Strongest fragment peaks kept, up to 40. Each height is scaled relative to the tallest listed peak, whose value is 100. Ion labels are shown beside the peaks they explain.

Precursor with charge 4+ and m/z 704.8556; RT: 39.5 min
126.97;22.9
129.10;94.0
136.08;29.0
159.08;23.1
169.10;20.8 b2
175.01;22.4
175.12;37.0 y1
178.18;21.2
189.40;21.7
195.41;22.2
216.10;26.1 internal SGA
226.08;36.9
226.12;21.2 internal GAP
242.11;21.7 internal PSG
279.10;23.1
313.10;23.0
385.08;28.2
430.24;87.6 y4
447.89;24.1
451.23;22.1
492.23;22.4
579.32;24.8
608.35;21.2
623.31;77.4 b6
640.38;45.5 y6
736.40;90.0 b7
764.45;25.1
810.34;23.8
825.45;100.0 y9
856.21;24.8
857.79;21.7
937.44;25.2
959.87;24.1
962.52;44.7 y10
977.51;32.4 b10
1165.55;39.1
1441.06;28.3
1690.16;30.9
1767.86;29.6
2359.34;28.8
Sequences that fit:
- APPQTQLPSGASSGTGSASATHGGAPLPGTR, 90%
Mods: none | Protein's organism: Mus musculus | Observed mass: 2815.393 Da

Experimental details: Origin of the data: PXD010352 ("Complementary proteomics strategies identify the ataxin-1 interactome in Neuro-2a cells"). Sampled organism(s): Mus musculus. The study maps proximal and interacting proteins of polyglutamine-expanded ataxin-1[85Q] in mouse Neuro-2a neuroblastoma cells, using BioID proximity biotinylation and GFP-trap affinity purification, under control conditions and after arsenite stress. Background proteins came from untransfected cells (BioID) or GFP-only cells (GFP-trap), with biological triplicates. Sample details: strain: Neuro-2a; material: cell lysate pulldown; genotype: GFP-ataxin-1[85Q] expression; treatment: arsenite; dose: 300 uM; time: 1 h arsenite after 24 h transfection; extract: GFP-trap pulldown. The peptides result from digestion with trypsin. MS instrument: Q Exactive.